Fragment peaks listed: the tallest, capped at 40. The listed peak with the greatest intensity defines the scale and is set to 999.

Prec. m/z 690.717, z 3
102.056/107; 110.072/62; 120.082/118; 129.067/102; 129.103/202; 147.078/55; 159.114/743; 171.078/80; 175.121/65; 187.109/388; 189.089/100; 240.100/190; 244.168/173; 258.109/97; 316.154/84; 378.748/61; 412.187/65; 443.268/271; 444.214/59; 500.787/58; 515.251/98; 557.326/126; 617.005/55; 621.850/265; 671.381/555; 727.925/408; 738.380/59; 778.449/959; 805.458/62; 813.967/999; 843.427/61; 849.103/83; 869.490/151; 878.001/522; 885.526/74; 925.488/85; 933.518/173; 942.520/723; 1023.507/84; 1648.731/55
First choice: SVEQATLVEIDERVIAAAR 0.99
Monoisotopic mass: 2069.1117 Da; Share of listed intensity explained: 83%; Protein: Polyamine aminopropyltransferase (speE, A0A1M6L4E5); Neutral mass: 2069.129 Da; Peptide ends: one end was not made by the enzyme; Order not shown by the fragments: S1-V2, R13-A18
Peak labels:
813.97,y15^2
778.45,y14^2
159.11,a2
942.52,y17^2
671.38,y12^2
878.00,y16^2
727.93,y13^2
187.11,b2
443.27,y8^2
621.85,y11^2
240.10,internal EQ-H2O
933.52,y17-H2O^2
869.49,y16-NH3^2
557.33,y10^2
102.06,imm E
515.25,b5
258.11,internal EQ
316.15,b3
885.53,y8
175.12,y1
805.46,y15-NH3^2
378.75,y7^2
444.21,b4
500.79,y9^2

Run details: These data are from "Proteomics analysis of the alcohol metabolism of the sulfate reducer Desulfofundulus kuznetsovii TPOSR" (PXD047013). Material from Desulfofundulus sp. TPOSR was analysed. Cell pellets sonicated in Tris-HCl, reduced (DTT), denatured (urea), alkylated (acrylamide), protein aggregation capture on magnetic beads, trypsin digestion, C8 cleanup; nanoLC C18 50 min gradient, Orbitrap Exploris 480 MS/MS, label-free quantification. Conditions of this sample: strain: TPOSR (DSM 110707); genome: GCF_011393055.1; material: cells; treatment: methanol (20 mM) as electron donor; time: mid-exponential phase. The digestion used trypsin. Precursors were fragmented using HCD; instrument: Orbitrap Exploris 480.